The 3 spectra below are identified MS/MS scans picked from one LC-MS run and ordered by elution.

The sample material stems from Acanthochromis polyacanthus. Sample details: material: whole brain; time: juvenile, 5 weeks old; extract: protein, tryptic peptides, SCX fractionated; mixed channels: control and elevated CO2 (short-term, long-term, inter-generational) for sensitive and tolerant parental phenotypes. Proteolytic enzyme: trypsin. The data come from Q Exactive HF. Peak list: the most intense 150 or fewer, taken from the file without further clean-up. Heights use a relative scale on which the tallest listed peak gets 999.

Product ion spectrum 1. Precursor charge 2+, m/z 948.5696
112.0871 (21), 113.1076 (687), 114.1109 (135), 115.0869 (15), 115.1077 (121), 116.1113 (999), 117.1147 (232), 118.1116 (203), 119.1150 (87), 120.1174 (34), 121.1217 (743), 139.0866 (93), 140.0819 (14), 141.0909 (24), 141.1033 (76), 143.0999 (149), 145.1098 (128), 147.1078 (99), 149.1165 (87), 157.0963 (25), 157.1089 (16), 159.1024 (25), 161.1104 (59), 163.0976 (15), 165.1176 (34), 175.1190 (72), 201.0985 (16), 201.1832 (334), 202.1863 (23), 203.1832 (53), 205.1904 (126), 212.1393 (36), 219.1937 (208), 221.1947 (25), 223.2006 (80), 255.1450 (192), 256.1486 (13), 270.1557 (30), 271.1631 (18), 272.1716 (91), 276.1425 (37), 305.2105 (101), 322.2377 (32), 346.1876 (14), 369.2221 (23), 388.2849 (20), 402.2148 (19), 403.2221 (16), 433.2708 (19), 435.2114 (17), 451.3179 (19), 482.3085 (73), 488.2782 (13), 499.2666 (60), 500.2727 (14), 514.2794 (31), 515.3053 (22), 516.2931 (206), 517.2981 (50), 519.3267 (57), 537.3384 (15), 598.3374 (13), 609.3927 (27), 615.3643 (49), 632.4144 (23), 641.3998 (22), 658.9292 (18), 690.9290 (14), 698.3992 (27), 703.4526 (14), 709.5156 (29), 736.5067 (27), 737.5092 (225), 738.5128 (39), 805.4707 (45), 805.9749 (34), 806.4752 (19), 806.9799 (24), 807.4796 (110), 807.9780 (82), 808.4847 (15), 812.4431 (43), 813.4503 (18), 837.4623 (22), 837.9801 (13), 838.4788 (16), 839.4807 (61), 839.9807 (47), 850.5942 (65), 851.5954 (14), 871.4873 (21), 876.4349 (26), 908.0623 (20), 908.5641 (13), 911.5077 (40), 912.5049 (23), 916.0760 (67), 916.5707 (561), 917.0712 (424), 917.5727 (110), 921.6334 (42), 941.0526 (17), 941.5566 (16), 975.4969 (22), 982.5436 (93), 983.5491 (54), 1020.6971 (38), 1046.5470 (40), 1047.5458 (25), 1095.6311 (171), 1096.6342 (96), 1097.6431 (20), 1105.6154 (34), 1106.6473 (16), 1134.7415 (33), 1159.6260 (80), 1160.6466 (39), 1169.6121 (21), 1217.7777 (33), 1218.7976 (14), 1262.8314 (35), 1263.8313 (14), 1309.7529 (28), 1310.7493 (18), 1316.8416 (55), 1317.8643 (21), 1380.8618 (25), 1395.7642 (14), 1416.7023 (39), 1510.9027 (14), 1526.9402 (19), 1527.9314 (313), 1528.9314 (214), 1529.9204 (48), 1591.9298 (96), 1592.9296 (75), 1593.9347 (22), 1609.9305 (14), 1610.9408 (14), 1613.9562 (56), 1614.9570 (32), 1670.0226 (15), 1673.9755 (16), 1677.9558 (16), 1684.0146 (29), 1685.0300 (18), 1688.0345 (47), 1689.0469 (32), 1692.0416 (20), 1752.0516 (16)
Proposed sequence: [iTRAQ8plex]-K[iTRAQ8plex]LAVNM[Oxidation]VPFPR
Reliability: 99%
Lower-ranked matches: nothing close
Interpreted peaks:
  112.0871 R-NH3 immonium
  113.1076 reporter
  114.1109 reporter
  115.1077 reporter
  116.1113 reporter
  117.1147 reporter
  118.1116 reporter
  119.1150 reporter
  120.1174 reporter
  121.1217 reporter
  157.1089 y1-H2O
  175.1190 y1
  255.1450 y2-NH3
  256.1486 y2-NH3 isotope
  272.1716 y2
  305.2105 cleaved tag
  402.2148 y3-NH3
  499.2666 y4-NH3
  500.2727 y4-NH3 isotope
  516.2931 y4
  517.2981 y4 isotope
  598.3374 y5-NH3
  615.3643 y5
  641.3998 b6++
  690.9290 b7++
  698.3992 y6-CH4SO
  709.5156 a1
  737.5092 b1
  738.5128 b1 isotope
  812.4431 y7-CH4SO
  813.4503 y7-CH4SO isotope
  850.5942 b2
  851.5954 b2 isotope
  876.4349 y7
  911.5077 y8-CH4SO
  912.5049 y8-CH4SO isotope
  916.5707 parent-CH4SO++
  917.0712 parent-CH4SO++ isotope
  917.5727 parent-CH4SO++ 2nd isotope
  921.6334 b3
  975.4969 y8
  982.5436 y9-CH4SO
  983.5491 y9-CH4SO isotope
  1020.6971 b4
  1046.5470 y9
  1047.5458 y9 isotope
  1095.6311 y10-CH4SO
  1096.6342 y10-CH4SO isotope
  1097.6431 y10-CH4SO 2nd isotope
  1134.7415 b5
  1159.6260 y10
  1217.7777 b6-CH4SO
  1316.8416 b7-CH4SO
  1380.8618 b7

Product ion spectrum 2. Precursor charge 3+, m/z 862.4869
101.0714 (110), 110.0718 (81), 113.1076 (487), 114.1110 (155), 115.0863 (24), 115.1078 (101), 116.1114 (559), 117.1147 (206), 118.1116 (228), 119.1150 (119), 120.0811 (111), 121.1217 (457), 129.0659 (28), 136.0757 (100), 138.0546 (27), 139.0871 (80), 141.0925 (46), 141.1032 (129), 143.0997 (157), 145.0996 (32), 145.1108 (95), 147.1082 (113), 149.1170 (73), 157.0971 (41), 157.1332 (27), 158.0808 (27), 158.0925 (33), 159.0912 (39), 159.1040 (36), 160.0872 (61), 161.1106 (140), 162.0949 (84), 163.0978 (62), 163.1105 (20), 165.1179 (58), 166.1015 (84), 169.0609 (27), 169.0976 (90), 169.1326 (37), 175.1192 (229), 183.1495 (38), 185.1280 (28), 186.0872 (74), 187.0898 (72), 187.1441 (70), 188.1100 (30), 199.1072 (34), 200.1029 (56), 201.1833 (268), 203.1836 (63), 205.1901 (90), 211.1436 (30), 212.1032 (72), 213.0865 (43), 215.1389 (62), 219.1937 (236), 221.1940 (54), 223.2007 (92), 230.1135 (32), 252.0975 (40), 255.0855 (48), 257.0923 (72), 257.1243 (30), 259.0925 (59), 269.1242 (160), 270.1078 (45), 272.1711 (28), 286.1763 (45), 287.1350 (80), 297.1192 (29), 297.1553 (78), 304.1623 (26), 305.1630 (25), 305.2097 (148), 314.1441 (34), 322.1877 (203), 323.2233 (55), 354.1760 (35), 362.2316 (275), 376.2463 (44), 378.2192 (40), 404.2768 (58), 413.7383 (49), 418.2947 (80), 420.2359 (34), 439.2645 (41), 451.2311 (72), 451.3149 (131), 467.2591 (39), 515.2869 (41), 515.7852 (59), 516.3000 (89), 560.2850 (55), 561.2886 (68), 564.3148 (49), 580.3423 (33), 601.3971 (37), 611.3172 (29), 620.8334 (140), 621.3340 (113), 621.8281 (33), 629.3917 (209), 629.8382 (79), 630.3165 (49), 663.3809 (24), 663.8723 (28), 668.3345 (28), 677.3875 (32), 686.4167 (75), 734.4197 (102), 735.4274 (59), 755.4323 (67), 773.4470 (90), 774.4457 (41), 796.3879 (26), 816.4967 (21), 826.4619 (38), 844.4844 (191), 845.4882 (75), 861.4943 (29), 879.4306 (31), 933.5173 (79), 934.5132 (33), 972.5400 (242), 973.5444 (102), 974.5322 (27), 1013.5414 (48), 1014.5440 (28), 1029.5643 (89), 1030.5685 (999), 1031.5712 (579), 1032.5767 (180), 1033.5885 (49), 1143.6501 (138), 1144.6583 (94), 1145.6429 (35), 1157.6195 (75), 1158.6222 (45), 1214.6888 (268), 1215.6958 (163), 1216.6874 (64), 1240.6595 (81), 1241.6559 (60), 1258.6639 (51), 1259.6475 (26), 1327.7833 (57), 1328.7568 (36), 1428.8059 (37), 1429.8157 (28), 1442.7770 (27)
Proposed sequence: [iTRAQ8plex]-GPGLGSAQGQTIALPAQGLIEFR
Reliability: 90%
Lower-ranked matches: nothing close
Interpreted peaks:
  101.0714 Q immonium
  113.1076 reporter
  114.1110 reporter
  115.1078 reporter
  116.1114 reporter
  117.1147 reporter
  118.1116 reporter
  119.1150 reporter
  121.1217 reporter
  141.1032 internal-PA-CO
  157.1332 internal-IA-CO
  158.0925 y1-NH3
  169.0976 internal-PA
  175.1192 y1
  183.1495 internal-LP-CO
  185.1280 internal-IA
  186.0872 internal-QG
  187.1441 internal-TI-CO
  200.1029 internal-AQ
  211.1436 internal-LP
  212.1032 internal-QT-H2O
  215.1389 internal-TI
  230.1135 internal-QT
  257.1243 internal-AQG
  269.1242 internal-SAQ-H2O
  286.1763 internal-TIA
  287.1350 internal-SAQ
  297.1553 internal-PAQ
  314.1441 internal-QGQ
  322.1877 y2
  354.1760 internal-PAQG
  362.2316 b1
  451.2311 y3
  467.2591 y8++
  515.7852 y9++
  564.3148 y4
  580.3423 internal-PAQGLI
  601.3971 a4
  629.3917 b4
  686.4167 b5
  734.4197 y6
  735.4274 y6 isotope
  755.4323 b6-H2O
  773.4470 b6
  774.4457 b6 isotope
  844.4844 b7
  845.4882 b7 isotope
  933.5173 y8
  934.5132 y8 isotope
  972.5400 b8
  973.5444 b8 isotope
  1013.5414 y9-NH3
  1014.5440 y9-NH3 isotope
  1029.5643 b9
  1030.5685 y9
  1031.5712 y9 isotope
  1032.5767 y9 2nd isotope
  1033.5885 y9 3rd isotope
  1143.6501 y10
  1144.6583 y10 isotope
  1157.6195 b10
  1158.6222 b10 isotope
  1214.6888 y11
  1215.6958 y11 isotope
  1240.6595 b11-H2O
  1241.6559 b11-H2O isotope
  1258.6639 b11
  1327.7833 y12
  1428.8059 y13
  1429.8157 y13 isotope
  1442.7770 b13

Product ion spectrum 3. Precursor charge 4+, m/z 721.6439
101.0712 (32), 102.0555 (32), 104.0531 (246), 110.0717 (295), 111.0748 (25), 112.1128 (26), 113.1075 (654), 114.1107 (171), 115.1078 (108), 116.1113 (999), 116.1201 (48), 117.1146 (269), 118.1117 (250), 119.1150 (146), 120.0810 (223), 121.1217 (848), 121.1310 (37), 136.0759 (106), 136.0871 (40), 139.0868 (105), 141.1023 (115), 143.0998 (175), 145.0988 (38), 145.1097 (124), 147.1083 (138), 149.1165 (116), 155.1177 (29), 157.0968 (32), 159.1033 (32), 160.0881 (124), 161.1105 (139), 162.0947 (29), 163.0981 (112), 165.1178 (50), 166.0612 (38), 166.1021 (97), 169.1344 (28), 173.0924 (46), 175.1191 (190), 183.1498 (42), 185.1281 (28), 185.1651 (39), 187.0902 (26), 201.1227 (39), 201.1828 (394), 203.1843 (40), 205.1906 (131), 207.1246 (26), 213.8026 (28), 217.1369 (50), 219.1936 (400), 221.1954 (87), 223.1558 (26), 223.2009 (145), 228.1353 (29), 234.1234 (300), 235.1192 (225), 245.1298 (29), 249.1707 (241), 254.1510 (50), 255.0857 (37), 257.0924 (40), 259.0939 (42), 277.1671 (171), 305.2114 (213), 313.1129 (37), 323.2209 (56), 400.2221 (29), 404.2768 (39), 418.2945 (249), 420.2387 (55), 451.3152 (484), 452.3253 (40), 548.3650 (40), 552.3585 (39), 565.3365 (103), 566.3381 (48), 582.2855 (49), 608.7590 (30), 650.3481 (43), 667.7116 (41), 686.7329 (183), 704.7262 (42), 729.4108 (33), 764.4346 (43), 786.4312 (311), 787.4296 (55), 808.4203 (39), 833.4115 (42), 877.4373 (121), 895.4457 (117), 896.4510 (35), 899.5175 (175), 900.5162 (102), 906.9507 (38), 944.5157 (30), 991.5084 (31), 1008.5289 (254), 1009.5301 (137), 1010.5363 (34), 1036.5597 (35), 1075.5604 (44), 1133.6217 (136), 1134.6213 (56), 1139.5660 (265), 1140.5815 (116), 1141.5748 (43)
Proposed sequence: [iTRAQ8plex]-LM[Oxidation]NESLMLVTALNPHIGYDK[iTRAQ8plex]
Reliability: 99%
Lower-ranked matches: nothing close
Interpreted peaks:
  102.0555 E immonium
  104.0531 M immonium
  110.0717 H immonium
  111.0748 H immonium isotope
  113.1075 reporter
  114.1107 reporter
  115.1078 reporter
  116.1113 reporter
  116.1201 reporter
  117.1146 reporter
  118.1117 reporter
  119.1150 reporter
  121.1217 reporter
  136.0759 Y immonium
  305.2114 cleaved tag
  418.2945 b1
  451.3152 y1
  565.3365 b2
  566.3381 b2 isotope
  729.4108 y3
  786.4312 y4
  787.4296 y4 isotope
  808.4203 b4
  877.4373 b5-H2O
  895.4457 b5
  896.4510 b5 isotope
  899.5175 y5
  900.5162 y5 isotope
  991.5084 b6-NH3
  1008.5289 b6
  1009.5301 b6 isotope
  1010.5363 b6 2nd isotope
  1036.5597 y6
  1133.6217 y7
  1134.6213 y7 isotope
  1139.5660 b7